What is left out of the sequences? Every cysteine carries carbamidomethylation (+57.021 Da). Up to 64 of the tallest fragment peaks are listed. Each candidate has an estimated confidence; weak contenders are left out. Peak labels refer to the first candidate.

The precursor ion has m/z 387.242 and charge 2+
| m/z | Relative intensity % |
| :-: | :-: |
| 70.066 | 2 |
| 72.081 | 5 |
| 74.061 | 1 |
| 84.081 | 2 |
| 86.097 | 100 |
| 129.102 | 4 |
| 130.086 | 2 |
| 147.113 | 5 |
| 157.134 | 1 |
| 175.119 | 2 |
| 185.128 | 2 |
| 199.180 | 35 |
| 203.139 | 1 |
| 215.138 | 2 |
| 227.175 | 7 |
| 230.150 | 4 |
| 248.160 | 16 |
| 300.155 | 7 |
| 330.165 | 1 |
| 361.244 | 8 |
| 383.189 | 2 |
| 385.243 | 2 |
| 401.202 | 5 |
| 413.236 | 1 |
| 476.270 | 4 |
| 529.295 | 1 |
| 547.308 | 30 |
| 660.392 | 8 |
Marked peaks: y1 (147.113), y2 (248.160), y3 (361.244), y4 (476.270), y5 (547.308), y6 (660.392), b2 (227.175), b4 (413.236), y1-H2O (129.102), y1-NH3 (130.086), y2-H2O (230.150), y5-H2O (529.295), a2 (199.180), a4 (385.243), internal-LA-CO (157.134), internal-LA (185.128), internal-IT (215.138), internal-LAD (300.155), internal-DIT (330.165), internal-ADIT (401.202), Imm-T (74.061), Imm-K-NH3 (84.081), Imm-L/I (86.097)
Rank 1: LLADITK (high)
Molecular formula: C35H64N8O11
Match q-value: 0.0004
Neutral mass: 772.469 Da
Residues the ladder does not order: none

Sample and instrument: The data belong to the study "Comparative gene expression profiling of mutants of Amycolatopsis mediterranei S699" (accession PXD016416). The specimen is from Amycolatopsis mediterranei S699. The sample: material: cells. Digestion: trypsin. Mass spectrometer used: Q Exactive.